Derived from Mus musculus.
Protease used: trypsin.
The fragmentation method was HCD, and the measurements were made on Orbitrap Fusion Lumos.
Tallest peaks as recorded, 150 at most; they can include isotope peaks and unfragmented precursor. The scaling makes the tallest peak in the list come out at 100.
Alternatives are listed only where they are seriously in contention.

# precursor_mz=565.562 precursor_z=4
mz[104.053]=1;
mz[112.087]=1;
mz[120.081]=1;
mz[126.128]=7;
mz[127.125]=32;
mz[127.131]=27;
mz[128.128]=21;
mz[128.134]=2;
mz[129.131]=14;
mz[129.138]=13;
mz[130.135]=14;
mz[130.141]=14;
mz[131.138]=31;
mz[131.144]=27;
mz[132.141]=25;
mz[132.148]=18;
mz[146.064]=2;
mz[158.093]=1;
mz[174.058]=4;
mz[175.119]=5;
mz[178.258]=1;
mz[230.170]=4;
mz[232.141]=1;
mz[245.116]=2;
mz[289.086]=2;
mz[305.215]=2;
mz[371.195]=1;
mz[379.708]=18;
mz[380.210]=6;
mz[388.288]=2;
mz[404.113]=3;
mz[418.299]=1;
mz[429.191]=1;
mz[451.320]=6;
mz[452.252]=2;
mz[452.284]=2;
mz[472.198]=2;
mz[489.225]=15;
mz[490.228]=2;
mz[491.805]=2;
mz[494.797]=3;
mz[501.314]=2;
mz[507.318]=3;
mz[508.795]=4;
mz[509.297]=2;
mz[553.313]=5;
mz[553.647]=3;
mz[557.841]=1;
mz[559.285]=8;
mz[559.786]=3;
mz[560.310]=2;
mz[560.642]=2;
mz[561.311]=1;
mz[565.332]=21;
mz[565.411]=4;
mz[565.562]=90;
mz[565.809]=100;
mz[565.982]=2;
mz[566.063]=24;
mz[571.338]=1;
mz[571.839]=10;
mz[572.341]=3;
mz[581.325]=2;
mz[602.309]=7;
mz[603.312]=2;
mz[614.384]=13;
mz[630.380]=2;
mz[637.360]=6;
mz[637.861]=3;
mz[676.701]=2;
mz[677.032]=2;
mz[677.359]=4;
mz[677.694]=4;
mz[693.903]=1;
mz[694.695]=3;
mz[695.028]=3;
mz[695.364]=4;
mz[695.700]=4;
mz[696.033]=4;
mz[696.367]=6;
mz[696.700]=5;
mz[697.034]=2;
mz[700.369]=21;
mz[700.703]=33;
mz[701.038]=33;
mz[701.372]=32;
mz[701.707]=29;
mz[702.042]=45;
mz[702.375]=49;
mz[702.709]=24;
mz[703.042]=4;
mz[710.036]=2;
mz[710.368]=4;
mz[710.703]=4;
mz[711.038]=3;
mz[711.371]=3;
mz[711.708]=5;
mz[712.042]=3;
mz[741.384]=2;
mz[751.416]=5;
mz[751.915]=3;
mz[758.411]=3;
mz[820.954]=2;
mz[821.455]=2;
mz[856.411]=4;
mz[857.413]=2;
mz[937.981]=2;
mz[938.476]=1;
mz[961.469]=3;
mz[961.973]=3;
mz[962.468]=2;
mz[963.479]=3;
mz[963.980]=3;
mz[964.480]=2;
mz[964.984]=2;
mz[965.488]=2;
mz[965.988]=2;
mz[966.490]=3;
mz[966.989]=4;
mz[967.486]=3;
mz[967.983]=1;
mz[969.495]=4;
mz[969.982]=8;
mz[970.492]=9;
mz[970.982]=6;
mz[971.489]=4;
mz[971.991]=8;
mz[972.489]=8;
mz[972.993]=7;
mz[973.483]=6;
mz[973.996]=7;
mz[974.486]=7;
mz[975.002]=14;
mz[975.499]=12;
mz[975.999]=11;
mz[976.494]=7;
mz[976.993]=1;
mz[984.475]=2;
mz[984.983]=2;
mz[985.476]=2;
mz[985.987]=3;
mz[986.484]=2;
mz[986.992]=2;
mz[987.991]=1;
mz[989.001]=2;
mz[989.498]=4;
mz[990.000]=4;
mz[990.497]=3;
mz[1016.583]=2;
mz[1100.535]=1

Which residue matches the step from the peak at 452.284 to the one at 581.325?
The residue mass of glutamate (E) is 129.043, which matches the gap of 129.041.

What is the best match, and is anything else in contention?
[+304.2071]-FEK[+304.2071]EMIDRIPC[+57.0215]GR - 99%

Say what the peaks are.
precursor^4 isotope (565.81); precursor^4 (565.56); reporter (127.13); reporter (131.14); reporter (131.14); reporter (127.13); reporter (132.14); precursor^4 2nd isotope (566.06); reporter (128.13); y6^2 (379.71); reporter (132.15); y4 (489.23); reporter (129.13); reporter (130.14); reporter (130.14); reporter (129.14); b4^2 (571.84); y9^2 (559.29); y5 (602.31); reporter (126.13); b5^2 (637.36); y6^2 isotope (380.21); b8^3 (553.31); b7^2 (751.42); y1 (175.12); y7-NH3 (856.41); y8-NH3 (969.50); y6 (758.41); b7^2 isotope (751.92); y9^2 isotope (559.79); b3^2 (507.32); b8^3 isotope (553.65); b5^2 isotope (637.86); b4^2 isotope (572.34); b1 (452.28); intact tag (305.22); b11^3 (676.70); y4 isotope (490.23); y4-NH3 (472.20); y6-NH3 (741.38); reporter (128.13); b11^3 isotope (677.03); b8-NH3^2 (820.95); b2 (581.33); y5 isotope (603.31); y4^2 (245.12); y7-NH3 isotope (857.41); y11^3 isotope (560.64); b8-NH3^2 isotope (821.46); y11^3 (560.31); imm(R-NH3) (112.09); y1-NH3 (158.09); b6^2 (693.90); y2 (232.14); y6-NH3^2 (371.20); y9-NH3 (1100.54); imm(M) (104.05); imm(F) (120.08)